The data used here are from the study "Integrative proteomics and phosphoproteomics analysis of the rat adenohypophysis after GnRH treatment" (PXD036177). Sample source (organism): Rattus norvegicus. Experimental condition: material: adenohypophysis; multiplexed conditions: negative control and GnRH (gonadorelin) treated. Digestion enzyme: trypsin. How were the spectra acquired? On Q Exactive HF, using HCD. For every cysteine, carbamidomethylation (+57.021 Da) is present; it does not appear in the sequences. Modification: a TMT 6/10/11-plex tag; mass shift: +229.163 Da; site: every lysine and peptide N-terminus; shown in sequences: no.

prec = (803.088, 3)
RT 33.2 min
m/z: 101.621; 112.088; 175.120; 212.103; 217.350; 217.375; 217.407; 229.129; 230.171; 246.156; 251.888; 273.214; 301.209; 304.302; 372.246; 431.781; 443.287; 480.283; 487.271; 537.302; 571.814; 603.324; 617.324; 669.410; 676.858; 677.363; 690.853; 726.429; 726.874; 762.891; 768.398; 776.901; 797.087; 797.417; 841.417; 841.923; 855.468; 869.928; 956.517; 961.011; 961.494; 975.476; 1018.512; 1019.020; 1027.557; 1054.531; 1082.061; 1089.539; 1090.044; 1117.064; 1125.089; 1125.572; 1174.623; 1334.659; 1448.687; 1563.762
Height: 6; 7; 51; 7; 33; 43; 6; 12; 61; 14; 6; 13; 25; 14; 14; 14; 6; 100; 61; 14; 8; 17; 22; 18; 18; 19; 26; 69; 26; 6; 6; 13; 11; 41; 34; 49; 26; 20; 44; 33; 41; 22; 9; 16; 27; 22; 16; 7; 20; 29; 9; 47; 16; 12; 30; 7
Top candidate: AADKDNCFATEGPNLVAR - 99%
Mods: only the fixed ones; Monoisotopic mass: 2406.2367 Da; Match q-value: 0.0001; Species: Rattus norvegicus; Neutral mass: 2406.242 Da; Order not shown by the fragments: K4-D5, P13-N14, L15-V16
Ion assignments:
480.28: b5++
726.43: y7
230.17: cleaved tag
487.27: b3
175.12: y1
841.92: b11++ isotope
956.52: y9
797.42: precursor-NH3+++
841.42: b11++
961.01: y15++
1448.69: y13
1117.06: b17++
1027.56: y10
690.85: b8++
855.47: y8
301.21: b1
975.48: b14++
617.32: b7++
869.93: b12++
669.41: y6
1174.62: y11
1019.02: y16++ isotope
372.25: b2
537.30: b6++
246.16: y2
273.21: a1
776.90: b10++
1334.66: y12
229.13: y2-NH3
797.09: precursor-H2O+++
1018.51: y16++
212.10: int PN
112.09: imm. R-NH3